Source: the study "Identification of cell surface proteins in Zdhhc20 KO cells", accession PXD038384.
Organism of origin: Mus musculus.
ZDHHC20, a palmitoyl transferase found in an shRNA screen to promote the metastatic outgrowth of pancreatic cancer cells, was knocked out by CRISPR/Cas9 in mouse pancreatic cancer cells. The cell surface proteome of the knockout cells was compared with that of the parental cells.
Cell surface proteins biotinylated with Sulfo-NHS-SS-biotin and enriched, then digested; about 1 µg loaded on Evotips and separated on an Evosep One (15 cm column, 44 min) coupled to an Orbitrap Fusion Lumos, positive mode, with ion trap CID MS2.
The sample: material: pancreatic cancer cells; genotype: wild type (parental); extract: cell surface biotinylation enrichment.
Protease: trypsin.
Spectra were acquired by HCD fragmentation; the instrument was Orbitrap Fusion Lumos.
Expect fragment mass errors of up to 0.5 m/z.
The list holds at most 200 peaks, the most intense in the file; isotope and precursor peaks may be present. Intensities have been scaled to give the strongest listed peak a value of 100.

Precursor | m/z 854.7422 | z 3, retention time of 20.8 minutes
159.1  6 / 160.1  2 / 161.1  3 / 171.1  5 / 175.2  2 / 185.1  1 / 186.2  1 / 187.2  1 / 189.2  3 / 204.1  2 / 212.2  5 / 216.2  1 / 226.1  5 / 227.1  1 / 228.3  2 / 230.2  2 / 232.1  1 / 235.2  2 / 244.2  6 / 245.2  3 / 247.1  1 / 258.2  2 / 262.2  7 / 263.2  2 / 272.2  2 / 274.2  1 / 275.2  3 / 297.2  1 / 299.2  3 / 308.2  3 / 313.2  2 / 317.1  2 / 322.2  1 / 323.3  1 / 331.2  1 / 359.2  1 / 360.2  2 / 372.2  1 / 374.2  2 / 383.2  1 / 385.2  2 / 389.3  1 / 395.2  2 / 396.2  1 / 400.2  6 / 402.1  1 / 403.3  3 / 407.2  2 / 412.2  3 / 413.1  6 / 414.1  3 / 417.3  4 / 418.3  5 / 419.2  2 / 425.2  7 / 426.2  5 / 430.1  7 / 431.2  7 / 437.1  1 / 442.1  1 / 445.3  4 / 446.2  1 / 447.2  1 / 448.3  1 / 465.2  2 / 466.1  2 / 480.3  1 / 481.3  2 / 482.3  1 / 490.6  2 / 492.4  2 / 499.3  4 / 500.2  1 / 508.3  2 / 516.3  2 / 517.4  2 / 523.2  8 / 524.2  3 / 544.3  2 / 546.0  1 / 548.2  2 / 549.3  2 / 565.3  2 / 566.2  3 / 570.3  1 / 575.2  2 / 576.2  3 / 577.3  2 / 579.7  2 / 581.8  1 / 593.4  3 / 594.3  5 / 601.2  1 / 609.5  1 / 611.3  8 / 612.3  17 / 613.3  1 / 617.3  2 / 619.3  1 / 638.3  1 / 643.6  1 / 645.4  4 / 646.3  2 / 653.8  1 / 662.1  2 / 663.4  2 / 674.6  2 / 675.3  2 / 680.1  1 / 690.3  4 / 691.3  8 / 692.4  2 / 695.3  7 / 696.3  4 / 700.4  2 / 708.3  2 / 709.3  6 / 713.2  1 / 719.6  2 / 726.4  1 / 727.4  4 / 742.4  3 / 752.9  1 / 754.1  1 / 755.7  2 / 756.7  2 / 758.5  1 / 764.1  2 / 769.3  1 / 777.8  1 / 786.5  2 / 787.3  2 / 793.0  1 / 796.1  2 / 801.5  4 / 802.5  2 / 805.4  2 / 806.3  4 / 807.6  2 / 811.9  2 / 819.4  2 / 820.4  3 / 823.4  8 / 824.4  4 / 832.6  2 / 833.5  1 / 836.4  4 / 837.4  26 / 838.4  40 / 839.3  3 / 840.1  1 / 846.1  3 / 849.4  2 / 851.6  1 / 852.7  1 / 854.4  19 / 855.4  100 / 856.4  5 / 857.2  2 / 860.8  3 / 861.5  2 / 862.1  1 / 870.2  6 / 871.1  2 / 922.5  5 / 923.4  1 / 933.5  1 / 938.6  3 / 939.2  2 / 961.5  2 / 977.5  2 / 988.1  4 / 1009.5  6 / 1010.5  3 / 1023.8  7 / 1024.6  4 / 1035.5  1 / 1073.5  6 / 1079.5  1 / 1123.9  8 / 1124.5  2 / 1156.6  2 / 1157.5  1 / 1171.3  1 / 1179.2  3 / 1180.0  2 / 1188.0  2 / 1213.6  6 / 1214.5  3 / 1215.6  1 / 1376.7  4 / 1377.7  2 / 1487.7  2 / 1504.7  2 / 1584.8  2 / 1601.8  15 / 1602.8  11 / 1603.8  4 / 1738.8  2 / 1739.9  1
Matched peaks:
175.2  y1 +R
232.1  y2 +G
360.2  y3 +Q
523.2  y4 +Y
262.2  y4++
638.3  y5 +D
695.3  y6 +G
823.4  y7 +Q
412.2  y7++
922.5  y8 +V
1009.5  y9 +S
1156.6  y10 +F
1213.6  y11 +G
1376.7  y12 +Y
1504.7  y13 +Q
752.9  y13++
1601.8  y14 +P
801.5  y14++
1738.8  y15 +H
870.2  y15++
988.1  y17++ +VH
1023.8  y18++ +A
1073.5  y19++ +V
1123.9  y20++ +T
189.2  b2 +ST
317.1  b3 +Q
159.1  b3++
418.3  b4 +T
517.4  b5 +V
961.5  b9
171.1  b2-H2O
299.2  b3-H2O
400.2  b4-H2O
499.3  b5-H2O
570.3  b6-H2O
161.1  a2
500.2  b5-H2O isotope
524.2  y4 isotope
696.3  y6 isotope
923.4  y8 isotope
1010.5  y9 isotope
1157.5  y10 isotope
1214.5  y11 isotope
1377.7  y12 isotope
1602.8  y14 isotope
Suggested sequence: STQTVAVHHPQYGFSVQGDYQGR, 0.99
Elemental formula: C112H164N34O36 | Monoisotopic mass: 2561.2047 Da | Error: +0.0 ppm | Matched intensity: 26% | Protein's organism: Mus musculus | Measured neutral mass: 2561.205 Da | Residues the ladder does not order: S1-T2, V7-H8